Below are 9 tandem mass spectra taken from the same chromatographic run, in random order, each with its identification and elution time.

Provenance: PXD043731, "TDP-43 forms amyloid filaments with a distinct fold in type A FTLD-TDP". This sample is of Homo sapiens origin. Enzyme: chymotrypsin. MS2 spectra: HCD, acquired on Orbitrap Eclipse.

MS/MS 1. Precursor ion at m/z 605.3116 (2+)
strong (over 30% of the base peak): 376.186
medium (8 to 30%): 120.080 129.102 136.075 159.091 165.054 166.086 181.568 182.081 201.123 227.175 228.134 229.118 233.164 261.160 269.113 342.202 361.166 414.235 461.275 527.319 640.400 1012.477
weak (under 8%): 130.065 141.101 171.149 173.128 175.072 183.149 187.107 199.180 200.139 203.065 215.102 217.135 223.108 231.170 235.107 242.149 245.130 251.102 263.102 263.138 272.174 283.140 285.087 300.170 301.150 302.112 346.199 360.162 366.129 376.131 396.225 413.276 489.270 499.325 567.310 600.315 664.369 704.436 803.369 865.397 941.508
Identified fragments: imm. Y (136.075), imm. W (159.091), y_1 (182.081), y_2-H2O (251.102), y_2 (269.113), b_3-H2O (283.140), b_3 (301.150), y_3-H2O (366.129), b_4-H2O (396.225), b_4 (414.235), a_5 (499.325), b_5 (527.319), b_6 (640.400), b_8 (941.508)
Top hit: DGKLIIWDSY
Certainty: near certain
Eluted at 93.1 min

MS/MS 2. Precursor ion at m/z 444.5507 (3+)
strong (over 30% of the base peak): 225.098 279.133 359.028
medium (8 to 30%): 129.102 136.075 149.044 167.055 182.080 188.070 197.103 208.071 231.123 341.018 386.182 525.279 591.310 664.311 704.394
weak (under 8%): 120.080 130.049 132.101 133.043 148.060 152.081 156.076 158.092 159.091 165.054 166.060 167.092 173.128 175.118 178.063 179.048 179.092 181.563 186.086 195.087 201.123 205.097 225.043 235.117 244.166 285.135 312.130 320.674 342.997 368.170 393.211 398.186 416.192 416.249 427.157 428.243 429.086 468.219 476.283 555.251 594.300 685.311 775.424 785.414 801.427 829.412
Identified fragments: imm. F (120.080), imm. Y (136.075), y_1 (182.080), a_2 (197.103), b_2 (225.098), y_2 (279.133), b_3 (312.130), TFH-H2O internal (368.170), TFH internal (386.182), y_3 (416.192), b_4 (427.157), HSDK internal (468.219), b_5 (555.251), y_5 (664.311)
Top hit: SHSDKITFHPY
Certainty: near certain
Eluted at 34.3 min

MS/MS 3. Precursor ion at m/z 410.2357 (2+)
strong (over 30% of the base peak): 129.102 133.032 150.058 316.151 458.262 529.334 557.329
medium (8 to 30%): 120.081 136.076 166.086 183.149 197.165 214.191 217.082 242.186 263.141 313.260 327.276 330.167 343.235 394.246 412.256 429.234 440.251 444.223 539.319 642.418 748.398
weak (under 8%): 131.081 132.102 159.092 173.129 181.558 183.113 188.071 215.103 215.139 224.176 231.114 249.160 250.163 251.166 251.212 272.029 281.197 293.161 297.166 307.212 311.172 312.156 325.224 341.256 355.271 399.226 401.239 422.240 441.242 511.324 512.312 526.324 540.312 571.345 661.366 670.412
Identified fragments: y_1 (150.058), a_2 (214.191), b_2-H2O (224.176), b_2 (242.186), y_2 (263.141), ITD-H2O internal (312.156), TDV internal (316.151), b_3-H2O (325.224), ITD internal (330.167), b_3 (343.235), ITDV internal (429.234), b_4-H2O (440.251), b_4 (458.262), a_5 (529.334), b_5-H2O (539.319), b_5 (557.329), a_6 (642.418), b_6 (670.412)
Top hit: KITDVIM
Certainty: near certain
Eluted at 55.9 min

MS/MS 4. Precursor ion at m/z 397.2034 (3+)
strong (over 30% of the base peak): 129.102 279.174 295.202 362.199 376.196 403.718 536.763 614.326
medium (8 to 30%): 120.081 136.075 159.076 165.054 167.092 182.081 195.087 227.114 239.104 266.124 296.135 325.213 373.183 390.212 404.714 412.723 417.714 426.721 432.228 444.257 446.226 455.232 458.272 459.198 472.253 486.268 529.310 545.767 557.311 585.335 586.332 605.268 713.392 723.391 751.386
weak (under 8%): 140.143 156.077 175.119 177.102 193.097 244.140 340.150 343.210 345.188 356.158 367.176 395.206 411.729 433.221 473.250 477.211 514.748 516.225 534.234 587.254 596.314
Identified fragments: imm. Y (136.075), y_1 (182.081), y_2 (239.104), AGH internal (266.124), GHT internal (296.135), y_3 (340.150), b_3 (343.210), SRE internal (373.183), a_4 (444.257), b_4-NH3 (455.232), y_4-H2O (459.198), b_4 (472.253), y_4 (477.211), SREL internal (486.268), y_5-H2O (516.225), y_5 (534.234), y_10-H2O++ (536.763), y_10++ (545.767), b_5 (585.335), y_6-H2O (587.254), y_6 (605.268), b_7 (713.392)
Top hit: VSRELAGHTGY
Certainty: near certain
Eluted at 21.2 min

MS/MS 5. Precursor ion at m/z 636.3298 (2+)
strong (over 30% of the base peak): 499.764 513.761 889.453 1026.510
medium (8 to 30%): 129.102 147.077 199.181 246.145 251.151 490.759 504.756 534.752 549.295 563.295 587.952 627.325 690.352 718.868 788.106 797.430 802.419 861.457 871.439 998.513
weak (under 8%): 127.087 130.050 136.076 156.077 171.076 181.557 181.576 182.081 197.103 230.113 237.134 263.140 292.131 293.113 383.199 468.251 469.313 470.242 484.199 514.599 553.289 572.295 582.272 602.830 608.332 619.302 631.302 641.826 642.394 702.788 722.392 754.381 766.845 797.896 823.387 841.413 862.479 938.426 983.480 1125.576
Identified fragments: y_1-NH3 (130.050), y_1 (147.077), HV internal (237.134), y_2 (246.145), y_3 (383.199), y_4 (470.242), C[Carbamidomethyl]SHV internal (484.199), b_9-H2O++ (504.756), b_9++ (513.761), b_10++ (563.295), prec-H2O++ (627.325), b_6 (642.394), b_7 (802.419), a_8 (861.457), b_8-H2O (871.439), b_8 (889.453), y_8-NH3 (983.480), a_9 (998.513), b_9 (1026.510), b_10 (1125.576)
Top hit: ATVRTIC[Carbamidomethyl]SHVQ
Certainty: near certain
Eluted at 21.6 min

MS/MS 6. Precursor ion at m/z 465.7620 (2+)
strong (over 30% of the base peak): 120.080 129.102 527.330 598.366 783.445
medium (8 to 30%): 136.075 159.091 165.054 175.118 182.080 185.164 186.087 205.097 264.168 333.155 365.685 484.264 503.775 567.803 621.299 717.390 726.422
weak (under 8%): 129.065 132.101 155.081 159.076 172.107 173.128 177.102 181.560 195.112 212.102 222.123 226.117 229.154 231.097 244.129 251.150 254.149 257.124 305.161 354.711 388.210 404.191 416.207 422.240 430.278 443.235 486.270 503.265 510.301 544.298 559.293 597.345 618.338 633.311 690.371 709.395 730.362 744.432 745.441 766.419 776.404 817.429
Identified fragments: imm. F (120.080), PG internal (155.081), y_1 (175.118), a_2 (177.102), GQ internal (186.087), b_2 (205.097), APG internal (226.117), PGV internal (254.149), GQA internal (257.124), y_5++ (264.168), a_3 (305.161), b_3 (333.155), b_4 (404.191), y_4 (430.278), y_5-NH3 (510.301), y_5 (527.330), y_6 (598.366), y_7-NH3 (709.395), y_7 (726.422), y_8-NH3 (766.419), y_8 (783.445)
Top hit: FGQAPGVVR
Certainty: near certain
Eluted at 30.5 min

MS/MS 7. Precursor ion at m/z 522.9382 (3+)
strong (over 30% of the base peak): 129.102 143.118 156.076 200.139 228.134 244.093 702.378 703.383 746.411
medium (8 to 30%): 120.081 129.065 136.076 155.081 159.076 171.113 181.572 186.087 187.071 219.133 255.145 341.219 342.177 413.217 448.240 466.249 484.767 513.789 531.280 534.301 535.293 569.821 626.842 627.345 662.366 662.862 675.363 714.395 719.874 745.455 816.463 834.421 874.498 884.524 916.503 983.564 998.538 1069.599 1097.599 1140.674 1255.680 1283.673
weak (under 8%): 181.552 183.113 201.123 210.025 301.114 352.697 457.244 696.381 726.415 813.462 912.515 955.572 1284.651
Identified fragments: b_2 (129.065), y_1 (156.076), b_3 (244.093), y_2 (255.145), DAN internal (301.114), y_3 (342.177), y_4 (413.217), y_9++ (484.767), y_10++ (534.301), y_11++ (569.821), y_12++ (626.842), y_12++ isotope (627.345), y_13++ (662.366), y_13++ isotope (662.862), y_14++ (719.874)
Top hit: GADANAVTRQGIASVH
Certainty: near certain
Eluted at 31.4 min

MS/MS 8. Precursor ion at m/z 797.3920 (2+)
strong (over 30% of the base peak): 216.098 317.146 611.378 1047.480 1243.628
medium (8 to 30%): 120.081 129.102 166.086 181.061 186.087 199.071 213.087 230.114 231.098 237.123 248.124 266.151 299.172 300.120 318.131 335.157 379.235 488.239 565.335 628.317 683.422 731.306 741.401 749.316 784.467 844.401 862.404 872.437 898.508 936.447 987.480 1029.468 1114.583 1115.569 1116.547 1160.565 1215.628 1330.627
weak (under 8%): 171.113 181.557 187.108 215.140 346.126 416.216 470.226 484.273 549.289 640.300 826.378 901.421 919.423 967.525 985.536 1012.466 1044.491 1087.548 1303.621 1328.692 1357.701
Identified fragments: b_2 (171.113), y_2-H2O (230.114), y_2-NH3 (231.098), y_2 (248.124), LGQ internal (299.172), y_3-H2O (317.146), y_3-NH3 (318.131), y_3 (335.157), y_4-H2O (416.216), b_5-H2O (470.226), b_5 (488.239), b_7-H2O (731.306), b_7 (749.316), b_8 (862.404), b_9 (919.423), b_10-H2O (1029.468), b_10 (1047.480), b_11 (1160.565)
Top hit: LGSTEC[Carbamidomethyl]TLGQIVSQT
Certainty: near certain
Eluted at 79.2 min

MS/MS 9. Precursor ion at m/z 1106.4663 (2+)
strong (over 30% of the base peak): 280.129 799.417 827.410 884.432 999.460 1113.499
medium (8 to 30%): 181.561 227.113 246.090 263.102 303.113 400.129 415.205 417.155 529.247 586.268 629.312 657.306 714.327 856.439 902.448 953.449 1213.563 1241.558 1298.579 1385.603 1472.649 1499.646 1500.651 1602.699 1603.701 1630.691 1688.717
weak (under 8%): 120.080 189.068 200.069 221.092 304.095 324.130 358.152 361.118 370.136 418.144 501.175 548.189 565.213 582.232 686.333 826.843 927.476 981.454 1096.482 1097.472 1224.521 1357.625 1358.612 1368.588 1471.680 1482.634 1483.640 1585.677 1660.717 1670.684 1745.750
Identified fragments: imm. F (120.080), MG internal (189.068), NM internal (246.090), y_2-NH3 (263.102), y_2 (280.129), NMG internal (303.113), b_4 (415.205), b_6 (529.247), y_6 (582.232), b_7 (586.268), a_8 (629.312), b_8 (657.306), a_9 (686.333), b_9 (714.327), a_10 (799.417), b_10 (827.410), a_11 (856.439), b_11 (884.432), b_12-H2O (981.454), b_12 (999.460), b_13-NH3 (1096.482), b_13 (1113.499), a_14 (1213.563), b_14-NH3 (1224.521), b_14 (1241.558), b_15 (1298.579), a_16 (1357.625), b_16-NH3 (1368.588), b_16 (1385.603), b_17-NH3 (1482.634), b_17-NH3 isotope (1483.640), b_17 (1499.646), b_17 isotope (1500.651), a_18 (1602.699), a_18 isotope (1603.701), b_18 (1630.691), b_19-NH3 (1670.684)
Top hit: GNSRGGGAGLGN[Deamidated]NQGSNMGGGMNF
Certainty: very likely
Other candidates: GNSRGGGAGLGNN[Deamidated]QGSNMGGGMNF - long shot
Eluted at 57.5 min